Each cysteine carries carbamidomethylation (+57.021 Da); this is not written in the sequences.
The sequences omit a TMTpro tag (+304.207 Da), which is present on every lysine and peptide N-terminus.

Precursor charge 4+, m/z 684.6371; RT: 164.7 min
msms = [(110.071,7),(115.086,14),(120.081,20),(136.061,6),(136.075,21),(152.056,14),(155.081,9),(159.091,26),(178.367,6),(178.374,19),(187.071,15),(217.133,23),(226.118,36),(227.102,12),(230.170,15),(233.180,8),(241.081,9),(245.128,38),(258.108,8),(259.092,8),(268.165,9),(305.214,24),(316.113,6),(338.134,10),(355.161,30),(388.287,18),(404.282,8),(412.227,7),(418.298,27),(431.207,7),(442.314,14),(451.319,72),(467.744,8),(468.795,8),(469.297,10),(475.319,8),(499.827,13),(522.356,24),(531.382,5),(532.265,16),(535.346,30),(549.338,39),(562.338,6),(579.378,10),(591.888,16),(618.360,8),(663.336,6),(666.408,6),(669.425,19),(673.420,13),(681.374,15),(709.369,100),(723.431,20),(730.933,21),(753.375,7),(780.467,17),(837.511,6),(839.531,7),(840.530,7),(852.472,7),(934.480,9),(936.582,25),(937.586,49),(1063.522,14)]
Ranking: {"LMCPQEIVDYIADKK": 0.99}
Monoisotopic mass: 2734.5219 Da
Error: -1.0 ppm
Backbone bonds with an ion: 13 of 14
Species: Mus musculus
Measured neutral mass: 2734.519 Da
Order taken from the database: P4-Q5
Identified fragments: immonium Y 136.075, whole tag 305.214, internal PQE 355.161, b1 418.298, y2^2 442.314, y1 451.319, y3^2 499.827, y4^2 535.346, b2 549.338, y5^2 591.888, y6^2 673.420, a3 681.374, b3 709.369, y7^2 730.933, y8^2 780.467, b5 934.480, b6 1063.522

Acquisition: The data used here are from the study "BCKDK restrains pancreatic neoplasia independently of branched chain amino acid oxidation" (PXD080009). The analysed material came from Mus musculus. Conditions of this sample: material: pancreas tissue; extract: phosphopeptide enrichment (Fe-NTA). Digestion: trypsin. MS2 spectra: HCD, acquired on Orbitrap Fusion Lumos.